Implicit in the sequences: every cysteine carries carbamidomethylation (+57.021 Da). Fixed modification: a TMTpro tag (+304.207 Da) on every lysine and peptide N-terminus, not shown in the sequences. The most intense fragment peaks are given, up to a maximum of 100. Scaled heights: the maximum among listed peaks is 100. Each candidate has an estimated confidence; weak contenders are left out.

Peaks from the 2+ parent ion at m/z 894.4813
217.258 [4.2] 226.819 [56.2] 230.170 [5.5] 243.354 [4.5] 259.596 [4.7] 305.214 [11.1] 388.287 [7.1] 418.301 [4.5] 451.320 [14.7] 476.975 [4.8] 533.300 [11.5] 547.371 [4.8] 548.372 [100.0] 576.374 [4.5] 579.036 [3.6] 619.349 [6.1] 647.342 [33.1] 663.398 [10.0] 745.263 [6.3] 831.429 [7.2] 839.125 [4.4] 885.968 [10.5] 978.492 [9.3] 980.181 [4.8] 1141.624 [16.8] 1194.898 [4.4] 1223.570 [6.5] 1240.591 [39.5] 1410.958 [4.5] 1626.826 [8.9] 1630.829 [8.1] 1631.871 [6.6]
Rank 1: NNNPSFFDPK (prob. 99%)
PTMs: only the fixed ones
Molecular formula: C69[13C]14H124N16[15N]4O23
Precursor error: -1.1 ppm
Matched intensity: 64%
Cleavages seen: 7 of 9
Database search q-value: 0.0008
Protein: Membrane protein insertase YidC (yidC, Q6MGL3)
Protein positions: 5-14
Protein's organism: Bdellovibrio bacteriovorus
Precursor neutral mass: 1786.948 Da
Stretches of unproven order: N1-N2, P4-S5
Peak identities: 305.214 [cleaved tag] | 451.320 [y1] | 533.300 [b2] | 548.372 [y2] | 619.349 [a3] | 647.342 [b3] | 663.398 [y3] | 831.429 [b5] | 885.968 [p-NH3^2] | 978.492 [b6] | 1141.624 [y7] | 1223.570 [b8-NH3] | 1240.591 [b8]

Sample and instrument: Organism of origin: Bdellovibrio bacteriovorus HD100. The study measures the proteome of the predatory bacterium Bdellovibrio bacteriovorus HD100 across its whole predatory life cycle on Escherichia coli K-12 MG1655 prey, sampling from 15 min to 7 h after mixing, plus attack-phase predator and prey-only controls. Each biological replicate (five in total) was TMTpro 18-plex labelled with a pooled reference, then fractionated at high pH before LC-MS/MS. Enzyme: trypsin. Data acquired on Orbitrap Fusion Lumos.